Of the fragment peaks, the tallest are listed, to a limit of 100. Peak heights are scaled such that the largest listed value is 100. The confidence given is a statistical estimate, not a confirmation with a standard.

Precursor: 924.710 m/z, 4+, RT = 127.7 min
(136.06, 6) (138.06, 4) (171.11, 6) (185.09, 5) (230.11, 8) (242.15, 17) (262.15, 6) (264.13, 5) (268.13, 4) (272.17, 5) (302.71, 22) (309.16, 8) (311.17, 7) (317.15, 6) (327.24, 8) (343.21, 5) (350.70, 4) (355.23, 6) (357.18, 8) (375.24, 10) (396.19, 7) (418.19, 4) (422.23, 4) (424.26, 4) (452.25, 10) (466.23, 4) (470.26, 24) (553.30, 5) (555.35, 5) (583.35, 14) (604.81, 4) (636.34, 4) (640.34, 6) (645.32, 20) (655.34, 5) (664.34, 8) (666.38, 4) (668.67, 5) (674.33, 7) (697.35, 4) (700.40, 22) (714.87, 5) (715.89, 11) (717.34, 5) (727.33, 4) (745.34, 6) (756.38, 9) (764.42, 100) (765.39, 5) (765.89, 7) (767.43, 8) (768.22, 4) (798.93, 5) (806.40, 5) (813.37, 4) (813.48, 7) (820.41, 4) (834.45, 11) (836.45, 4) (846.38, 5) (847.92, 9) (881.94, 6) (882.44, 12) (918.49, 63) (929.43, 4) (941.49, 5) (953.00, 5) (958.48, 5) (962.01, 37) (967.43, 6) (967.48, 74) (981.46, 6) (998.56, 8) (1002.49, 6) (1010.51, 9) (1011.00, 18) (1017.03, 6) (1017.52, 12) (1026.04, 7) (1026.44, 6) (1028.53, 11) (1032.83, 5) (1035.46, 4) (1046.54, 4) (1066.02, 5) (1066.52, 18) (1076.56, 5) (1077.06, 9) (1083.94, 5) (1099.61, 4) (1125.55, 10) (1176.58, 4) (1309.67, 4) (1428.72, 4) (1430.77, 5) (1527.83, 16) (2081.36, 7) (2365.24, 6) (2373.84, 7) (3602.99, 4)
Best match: IGALDLTTSSSPTTTTQSPAAS[+79.9663]PPPHTGQIPLDLSR - 99%
Modifications: phosphorylation on S22; Molecular formula: C155H256N43O59P; Calculated mass: 3694.8091 Da; Share of listed intensity explained: 67%; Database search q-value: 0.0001; Residues whose order the peaks leave open: I1-G2, T7-S11, P12-T15, T16-Q17, P19-A21, P24-H26, G28-Q29, P31-D33, S35-R36
Identified fragments: y2 at 262.15; y3 at 375.24; y6 at 700.40; y6²⁺ at 350.70; y7 at 813.48; y9 at 998.56; y10 at 1099.61; y13 at 1430.77; y13²⁺ at 715.89; y14 at 1527.83; y14²⁺ at 764.42; y15²⁺ at 847.92; y18²⁺ at 967.48; y18³⁺ at 645.32; y19²⁺ at 1011.00; y19³⁺ at 674.33; y21²⁺ at 1125.55; b2 at 171.11; b3 at 242.15; b4 at 355.23; b5 at 470.26; b6 at 583.35; b11 at 1046.54; y15-H3PO4²⁺ at 798.93; y16-H3PO4²⁺ at 834.45; y18-H3PO4²⁺ at 918.49; y18-H2O²⁺ at 958.48; y19-H3PO4²⁺ at 962.01; y20-H3PO4²⁺ at 1026.04; y20-H2O²⁺ at 1066.02; y20-NH3²⁺ at 1066.52; y21-H3PO4²⁺ at 1076.56; b5-H2O at 452.25; b7-H2O at 666.38; b8-H2O at 767.43; b10-H2O at 941.49; b11-H2O at 1028.53; b15-H2O at 1428.72; a4 at 327.24; a6 at 555.35; int SP at 185.09; int TQ at 230.11; int TQS at 317.15; int GALD at 357.18; int TTQS at 418.19; y21-H3PO4²⁺ 13C at 1077.06

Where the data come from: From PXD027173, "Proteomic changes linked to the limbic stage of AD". Species: Homo sapiens. Conditions of this sample: material: brain tissue, hippocampal formation; clinical group: Alzheimer's disease (Braak stage III-IV); extract: Fe(III)-IMAC phosphopeptide enrichment. For digestion, trypsin was used. Precursors were fragmented using HCD; instrument: Q Exactive HF.